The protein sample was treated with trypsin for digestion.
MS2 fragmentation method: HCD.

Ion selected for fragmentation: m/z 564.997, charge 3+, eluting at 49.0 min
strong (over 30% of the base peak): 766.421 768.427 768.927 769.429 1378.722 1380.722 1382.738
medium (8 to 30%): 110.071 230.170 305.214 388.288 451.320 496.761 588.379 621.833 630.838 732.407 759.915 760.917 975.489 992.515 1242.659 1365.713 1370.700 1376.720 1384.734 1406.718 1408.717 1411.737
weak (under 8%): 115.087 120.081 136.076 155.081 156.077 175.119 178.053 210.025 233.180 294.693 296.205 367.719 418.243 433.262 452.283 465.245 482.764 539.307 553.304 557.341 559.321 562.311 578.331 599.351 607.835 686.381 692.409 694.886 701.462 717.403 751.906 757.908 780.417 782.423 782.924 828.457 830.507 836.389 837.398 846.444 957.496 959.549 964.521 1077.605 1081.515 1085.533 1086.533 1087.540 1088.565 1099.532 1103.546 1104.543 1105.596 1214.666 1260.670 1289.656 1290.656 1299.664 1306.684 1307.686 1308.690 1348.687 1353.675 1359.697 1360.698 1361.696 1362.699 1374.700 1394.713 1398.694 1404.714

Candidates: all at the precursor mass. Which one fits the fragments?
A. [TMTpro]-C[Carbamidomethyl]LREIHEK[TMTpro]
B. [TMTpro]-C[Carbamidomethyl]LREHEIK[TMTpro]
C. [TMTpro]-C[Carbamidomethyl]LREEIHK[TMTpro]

Choice C ([TMTpro]-C[Carbamidomethyl]LREEIHK[TMTpro]).

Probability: 99%
Peaks accounted for:
  110.07 H immonium
  451.32 y1+
  588.38 y2+
  621.83 b7++
  992.52 b5+
  496.76 b5++
  305.21 intact tag
  975.49 b5-NH3+
  1242.66 b7+
  559.32 p-NH3+++
  701.46 y3+
  1105.60 b6+
  465.25 b1+
  294.69 y2++
  1088.57 b6-NH3+
  1214.67 a7+
  578.33 b2+
  367.72 b3++
  1077.61 a6+
  717.40 b3-NH3+
  959.55 y5+
  964.52 a5+
  553.30 b6++
  846.44 b4-NH3+
  830.51 y4+